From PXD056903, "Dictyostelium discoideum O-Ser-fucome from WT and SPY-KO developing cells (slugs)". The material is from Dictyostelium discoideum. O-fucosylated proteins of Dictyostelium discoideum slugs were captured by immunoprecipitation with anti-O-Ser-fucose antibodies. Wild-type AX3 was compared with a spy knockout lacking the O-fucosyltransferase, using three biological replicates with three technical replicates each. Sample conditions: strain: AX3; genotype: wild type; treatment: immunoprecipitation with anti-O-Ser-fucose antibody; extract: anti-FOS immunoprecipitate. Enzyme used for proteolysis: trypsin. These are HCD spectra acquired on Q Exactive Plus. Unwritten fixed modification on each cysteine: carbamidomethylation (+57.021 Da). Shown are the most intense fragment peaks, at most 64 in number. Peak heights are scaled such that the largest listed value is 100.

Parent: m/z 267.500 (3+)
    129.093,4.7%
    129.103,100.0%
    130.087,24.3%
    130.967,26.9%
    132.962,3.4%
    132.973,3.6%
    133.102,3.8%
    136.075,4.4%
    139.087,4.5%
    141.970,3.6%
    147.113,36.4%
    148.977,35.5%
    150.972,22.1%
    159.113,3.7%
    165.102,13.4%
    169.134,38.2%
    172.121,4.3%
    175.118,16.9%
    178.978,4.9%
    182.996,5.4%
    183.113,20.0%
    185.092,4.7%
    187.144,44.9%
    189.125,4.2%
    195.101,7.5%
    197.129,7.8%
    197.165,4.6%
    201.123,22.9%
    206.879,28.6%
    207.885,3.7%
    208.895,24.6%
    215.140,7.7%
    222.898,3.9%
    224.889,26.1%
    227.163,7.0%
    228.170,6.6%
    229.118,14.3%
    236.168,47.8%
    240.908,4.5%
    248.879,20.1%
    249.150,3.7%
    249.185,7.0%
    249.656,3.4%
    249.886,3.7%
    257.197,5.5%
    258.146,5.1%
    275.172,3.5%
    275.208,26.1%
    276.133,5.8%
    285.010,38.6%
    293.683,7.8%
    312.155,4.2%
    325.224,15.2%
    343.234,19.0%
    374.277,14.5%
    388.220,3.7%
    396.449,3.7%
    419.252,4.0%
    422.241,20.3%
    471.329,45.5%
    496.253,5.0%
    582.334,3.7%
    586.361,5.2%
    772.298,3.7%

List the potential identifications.
TLDPVKK
ID confidence: 0.99
Next best: none

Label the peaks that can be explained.
129.103 [y1-H2O+], 236.168 [y4++], 471.329 [y4+], 187.144 [a2+], 147.113 [y1+], 275.208 [y2+], 130.087 [y1-NH3+], 325.224 [internal-PVK], 374.277 [y3+], 293.683 [y5++], 197.129 [b2-H2O+], 215.140 [b2+], 257.197 [y2-H2O+], 586.361 [y5+], 312.155 [b3-H2O+]

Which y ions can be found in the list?
y1, y2, y3, y4 and y5.